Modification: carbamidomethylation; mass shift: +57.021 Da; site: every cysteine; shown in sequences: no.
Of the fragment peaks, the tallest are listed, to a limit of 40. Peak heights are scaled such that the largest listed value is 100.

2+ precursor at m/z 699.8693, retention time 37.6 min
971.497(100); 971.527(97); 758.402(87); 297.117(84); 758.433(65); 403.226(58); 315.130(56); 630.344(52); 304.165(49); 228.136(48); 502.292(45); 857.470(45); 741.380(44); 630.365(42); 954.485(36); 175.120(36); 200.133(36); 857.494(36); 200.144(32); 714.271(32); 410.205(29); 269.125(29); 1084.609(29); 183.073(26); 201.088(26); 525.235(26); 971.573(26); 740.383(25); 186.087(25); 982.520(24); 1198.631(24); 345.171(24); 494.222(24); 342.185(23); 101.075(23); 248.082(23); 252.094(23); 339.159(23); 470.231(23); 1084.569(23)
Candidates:
1) EANLNVQQVVER [almost certain]
Formula: C58H99N19O21 | Share of listed intensity explained: 56% | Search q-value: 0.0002 | Measured neutral mass: 1397.724 Da
Fragment matches:
  175.120 y1+
  186.087 AN internal
  201.088 b2+
  228.136 NL internal
  297.117 b3-H2O+
  304.165 y2+
  315.130 b3+
  403.226 y3+
  410.205 b4-H2O+
  502.292 y4+
  525.235 b5-NH3+
  630.365 y5+
  741.380 y6-NH3+
  758.402 y6+
  857.494 y7+
  954.485 y8-NH3+
  971.527 y8+
  1084.609 y9+
  1198.631 y10+

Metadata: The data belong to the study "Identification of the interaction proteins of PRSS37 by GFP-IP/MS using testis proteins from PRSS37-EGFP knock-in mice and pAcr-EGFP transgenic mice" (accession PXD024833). The sample is from Mus musculus. The study seeks interaction partners of the testis serine protease PRSS37. GFP immunoprecipitations from testis lysates of PRSS37-EGFP knock-in heterozygous mice (three) were compared with those from pAcr-EGFP transgenic mice (three), which served as negative controls for nonspecific binding to anti-GFP beads. Conditions of this sample: material: testis; genotype: PRSS37-EGFP knock-in heterozygous; extract: anti-GFP immunoprecipitation. The proteins underwent trypsin digestion. Instrument for these spectra: TripleTOF 5600.